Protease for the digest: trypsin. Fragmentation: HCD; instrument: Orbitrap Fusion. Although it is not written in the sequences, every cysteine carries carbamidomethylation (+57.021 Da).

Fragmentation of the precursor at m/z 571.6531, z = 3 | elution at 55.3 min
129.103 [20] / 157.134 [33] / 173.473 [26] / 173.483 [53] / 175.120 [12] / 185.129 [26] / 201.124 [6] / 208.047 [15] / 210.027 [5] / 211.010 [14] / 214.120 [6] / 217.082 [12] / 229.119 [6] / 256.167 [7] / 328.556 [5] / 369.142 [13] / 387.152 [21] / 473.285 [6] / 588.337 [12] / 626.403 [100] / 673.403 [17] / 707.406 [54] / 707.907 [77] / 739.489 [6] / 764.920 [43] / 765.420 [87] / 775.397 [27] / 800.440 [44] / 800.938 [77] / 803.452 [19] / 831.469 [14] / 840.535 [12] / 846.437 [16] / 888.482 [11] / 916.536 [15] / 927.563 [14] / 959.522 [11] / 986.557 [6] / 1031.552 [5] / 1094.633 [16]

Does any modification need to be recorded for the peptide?
No, none.

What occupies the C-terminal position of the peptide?
Arginine, i.e. R.

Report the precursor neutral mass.
1711.937 Da. Working: subtract the proton mass 1.00728 from the m/z, then multiply by 3.

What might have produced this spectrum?
#1 IADYRPPQVTVVQAR (confidence 99%)

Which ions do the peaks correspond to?
157.134 a2 | 175.120 y1 | 185.129 b2 | 473.285 y4 | 673.403 y6 | 707.406 y12 2+ | 707.907 y12 2+ 13C | 764.920 y13 2+ | 800.440 y14 2+ | 800.938 y14 2+ 13C | 1094.633 y10